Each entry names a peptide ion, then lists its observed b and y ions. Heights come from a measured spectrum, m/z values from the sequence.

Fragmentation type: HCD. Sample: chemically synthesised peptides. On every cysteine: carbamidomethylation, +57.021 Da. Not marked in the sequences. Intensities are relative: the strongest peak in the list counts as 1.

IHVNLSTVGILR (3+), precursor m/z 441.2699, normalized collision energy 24
```
m/z 175.119 I 0.036 [y1]
m/z 201.147 I 0.006 [y3++]
m/z 229.658 I 0.005 [y4++]
m/z 232.634 I 0.002 [b4++]
m/z 251.150 I 0.069 [b2]
m/z 279.192 I 0.051 [y5++]
m/z 288.203 I 0.064 [y2]
m/z 289.176 I 0.008 [b5++]
m/z 329.716 I 0.010 [y6++]
m/z 332.692 I 0.022 [b6++]
m/z 350.219 I 0.034 [b3]
m/z 373.232 I 0.001 [y7++]
m/z 383.216 I 0.005 [b7++]
m/z 401.287 I 0.077 [y3]
m/z 458.309 I 1.000 [y4]
m/z 461.261 I 0.003 [b9++]
m/z 464.262 I 0.143 [b4]
m/z 557.377 I 0.221 [y5]
m/z 577.346 I 0.179 [b5]
m/z 604.859 I 0.001 [y11++]
m/z 658.425 I 0.185 [y6]
m/z 664.378 I 0.040 [b6]
m/z 745.457 I 0.018 [y7]
m/z 765.425 I 0.087 [b7]
m/z 864.494 I 0.003 [b8]
m/z 921.515 I 0.009 [b9]
m/z 1034.599 I 0.001 [b10]
```

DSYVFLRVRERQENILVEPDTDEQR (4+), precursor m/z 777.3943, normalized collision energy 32
```
m/z 175.119 I 0.125 [y1]
m/z 203.066 I 0.032 [b2]
m/z 303.178 I 0.297 [y2]
m/z 324.651 I 0.011 [y5++]
m/z 366.130 I 0.035 [b3]
m/z 430.691 I 0.639 [y7++]
m/z 432.220 I 0.294 [y3]
m/z 465.198 I 0.015 [b4]
m/z 474.593 I 0.007 [b11+++]
m/z 495.212 I 0.007 [y8++]
m/z 517.279 I 0.009 [b12+++]
m/z 547.247 I 0.115 [y4]
m/z 560.294 I 0.094 [b13+++]
m/z 568.814 I 0.013 [b9++]
m/z 598.308 I 0.282 [b14+++]
m/z 633.336 I 0.021 [b10++]
m/z 636.003 I 0.323 [b15+++]
m/z 648.295 I 0.420 [y5]
m/z 673.697 I 0.758 [b16+++]
m/z 706.720 I 0.473 [b17+++]
m/z 711.386 I 0.144 [b11++]
m/z 749.734 I 1.000 [b18+++]
m/z 763.322 I 0.260 [y6]
m/z 775.415 I 0.019 [b12++]
m/z 782.085 I 0.067 [b19+++]
m/z 820.427 I 0.155 [b20+++]
m/z 832.437 I 0.017 [y20+++]
m/z 839.937 I 0.021 [b13++]
m/z 854.110 I 0.018 [b21+++]
m/z 860.374 I 0.918 [y7]
m/z 881.460 I 0.026 [y21+++]
m/z 892.452 I 0.114 [b22+++]
m/z 896.958 I 0.042 [b14++]
m/z 914.482 I 0.028 [y22+++]
m/z 935.466 I 0.045 [b23+++]
m/z 953.500 I 0.077 [b15++]
m/z 968.837 I 0.019 [y23+++]
m/z 980.520 I 0.011 [b8]
m/z 989.417 I 0.167 [y8]
m/z 1010.042 I 0.149 [b16++]
m/z 1059.576 I 0.085 [b17++]
m/z 1088.485 I 0.112 [y9]
m/z 1124.098 I 0.125 [b18++]
m/z 1201.570 I 0.020 [y10]
```

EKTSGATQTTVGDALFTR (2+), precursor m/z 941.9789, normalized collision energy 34
```
m/z 175.119 I 0.277 [y1]
m/z 258.145 I 0.315 [b2]
m/z 276.167 I 0.141 [y2]
m/z 359.193 I 0.228 [b3]
m/z 423.235 I 0.115 [y3]
m/z 536.319 I 0.119 [y4]
m/z 574.283 I 0.077 [b6]
m/z 607.356 I 1.000 [y5]
m/z 722.383 I 0.088 [y6]
m/z 779.405 I 0.515 [y7]
m/z 878.473 I 0.259 [y8]
m/z 979.521 I 0.299 [y9]
m/z 1080.568 I 0.411 [y10]
m/z 1208.627 I 0.211 [y11]
m/z 1309.675 I 0.335 [y12]
m/z 1437.733 I 0.122 [y14]
m/z 1524.765 I 0.130 [y15]
```

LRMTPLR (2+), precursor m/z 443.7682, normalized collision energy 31
```
m/z 175.119 I 1.000 [y1]
m/z 251.644 I 0.025 [b4++]
m/z 270.192 I 0.144 [b2]
m/z 288.203 I 0.033 [y2]
m/z 300.170 I 0.116 [b5++]
m/z 385.256 I 0.240 [y3]
m/z 387.226 I 0.138 [y6++]
m/z 401.233 I 0.051 [b3]
m/z 486.303 I 0.215 [y4]
m/z 502.281 I 0.436 [b4]
m/z 599.333 I 0.072 [b5]
m/z 617.344 I 0.818 [y5]
m/z 712.417 I 0.533 [b6]
```

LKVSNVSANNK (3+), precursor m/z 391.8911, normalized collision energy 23
```
m/z 131.081 I 0.017 [y2++]
m/z 147.113 I 0.016 [y1]
m/z 223.622 I 0.025 [y4++]
m/z 242.186 I 0.034 [b2]
m/z 261.156 I 0.039 [y2]
m/z 267.138 I 0.109 [y5++]
m/z 271.668 I 0.030 [b5++]
m/z 316.672 I 0.046 [y6++]
m/z 321.203 I 0.061 [b6++]
m/z 341.255 I 0.011 [b3]
m/z 364.719 I 0.037 [b7++]
m/z 375.199 I 0.119 [y3]
m/z 446.236 I 0.385 [y4]
m/z 530.791 I 0.075 [y10++]
m/z 533.268 I 1.000 [y5]
m/z 542.330 I 0.289 [b5]
m/z 632.336 I 0.042 [y6]
m/z 641.398 I 0.106 [b6]
m/z 833.411 I 0.008 [y8]
```